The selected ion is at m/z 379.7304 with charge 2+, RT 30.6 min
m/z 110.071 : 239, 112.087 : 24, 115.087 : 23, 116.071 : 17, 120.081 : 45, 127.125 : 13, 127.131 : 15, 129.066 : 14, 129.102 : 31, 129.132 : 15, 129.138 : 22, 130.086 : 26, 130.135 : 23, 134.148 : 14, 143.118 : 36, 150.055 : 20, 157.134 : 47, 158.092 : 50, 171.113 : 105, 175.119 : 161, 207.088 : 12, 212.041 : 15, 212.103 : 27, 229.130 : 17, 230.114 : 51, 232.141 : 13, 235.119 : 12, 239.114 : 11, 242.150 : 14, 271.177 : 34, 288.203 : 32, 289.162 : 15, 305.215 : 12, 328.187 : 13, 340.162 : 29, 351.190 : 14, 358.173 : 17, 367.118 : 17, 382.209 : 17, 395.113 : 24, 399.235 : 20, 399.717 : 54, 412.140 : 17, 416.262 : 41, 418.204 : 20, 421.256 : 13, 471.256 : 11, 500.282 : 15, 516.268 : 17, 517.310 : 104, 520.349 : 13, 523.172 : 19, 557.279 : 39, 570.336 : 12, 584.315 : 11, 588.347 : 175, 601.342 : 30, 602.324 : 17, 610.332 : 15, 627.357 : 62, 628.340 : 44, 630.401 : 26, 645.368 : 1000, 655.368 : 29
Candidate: IGATQLR (99%)
Modified residues: none
Molecular formula: C32H59N11O10
Precursor mass error: +2.1 ppm
Intensity explained: 65%
Bonds covered: 6 of 6
Source protein: Brevican core protein (Bcan, Q61361)
Location: 39-45
Protein's organism: Mus musculus
Measured neutral mass: 757.446 Da
Labelled peaks: 112.087 imm R-NH3 | 129.066 int. GA | 143.118 a2 | 158.092 y1-NH3 | 171.113 b2 | 175.119 y1 | 212.103 int. TQ-H2O | 230.114 int. TQ | 242.150 b3 | 271.177 y2-NH3 | 288.203 y2 | 358.173 int. GATQ | 399.235 y3-NH3 | 416.262 y3 | 471.256 b5 | 500.282 y4-NH3 | 517.310 y4 | 570.336 y5-H2O | 588.347 y5 | 627.357 y6-H2O | 628.340 y6-NH3 | 645.368 y6

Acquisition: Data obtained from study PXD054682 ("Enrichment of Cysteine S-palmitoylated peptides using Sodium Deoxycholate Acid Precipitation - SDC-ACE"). Species listed for the study: Acyrthosiphon pisum and Mus musculus. Sample conditions: material: tissue membrane protein fraction (pooled TMT mix of six tissues); tmt channels: kidney, heart, brain, liver, brown adipose tissue, white adipose tissue (2 replicates each), tissue mixture; extract: SDC-ACE enriched de-palmitoylated peptides; method: TMTpro labelling, high pH RP fractionation, Orbitrap Exploris 480, HCD; fraction: high pH fraction 03. The peptides result from digestion with trypsin. The data were collected using HCD fragmentation.